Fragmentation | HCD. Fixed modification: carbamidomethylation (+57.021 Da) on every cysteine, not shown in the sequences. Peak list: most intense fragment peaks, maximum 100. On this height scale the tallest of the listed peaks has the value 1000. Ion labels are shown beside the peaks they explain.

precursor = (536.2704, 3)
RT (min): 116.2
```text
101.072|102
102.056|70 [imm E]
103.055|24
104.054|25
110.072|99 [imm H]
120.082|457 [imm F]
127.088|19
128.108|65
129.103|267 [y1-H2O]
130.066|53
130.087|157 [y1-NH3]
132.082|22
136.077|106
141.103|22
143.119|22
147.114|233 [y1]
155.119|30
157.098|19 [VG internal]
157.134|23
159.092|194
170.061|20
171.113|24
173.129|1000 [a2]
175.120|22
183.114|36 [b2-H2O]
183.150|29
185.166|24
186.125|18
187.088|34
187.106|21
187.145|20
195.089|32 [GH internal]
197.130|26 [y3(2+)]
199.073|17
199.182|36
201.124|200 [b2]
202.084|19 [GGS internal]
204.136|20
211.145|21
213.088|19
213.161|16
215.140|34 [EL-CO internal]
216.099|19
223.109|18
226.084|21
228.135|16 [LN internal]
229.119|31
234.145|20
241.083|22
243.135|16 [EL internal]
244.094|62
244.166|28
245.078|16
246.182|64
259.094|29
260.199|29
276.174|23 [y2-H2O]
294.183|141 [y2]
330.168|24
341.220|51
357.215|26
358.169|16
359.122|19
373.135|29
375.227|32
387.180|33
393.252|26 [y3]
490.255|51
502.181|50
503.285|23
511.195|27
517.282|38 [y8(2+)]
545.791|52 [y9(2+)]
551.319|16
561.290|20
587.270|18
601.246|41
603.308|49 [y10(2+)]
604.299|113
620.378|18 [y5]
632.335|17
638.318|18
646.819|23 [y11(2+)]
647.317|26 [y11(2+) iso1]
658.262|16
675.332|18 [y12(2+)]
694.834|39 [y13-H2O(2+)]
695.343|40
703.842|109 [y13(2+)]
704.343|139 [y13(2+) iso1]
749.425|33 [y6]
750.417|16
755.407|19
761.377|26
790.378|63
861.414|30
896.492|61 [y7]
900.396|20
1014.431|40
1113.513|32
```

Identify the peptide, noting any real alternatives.
TVGGSN[Deamidated]GHFELNVFK
Confidence: high, 99%
Alternative assignments: none

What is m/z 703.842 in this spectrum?
Peak at m/z 703.842, assigned y13(2+): the last 13 residues (GGSNGHFELNVFK), charge 2+.

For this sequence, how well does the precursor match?
By calculation the m/z is 536.2669, which means an error of +6.6 ppm.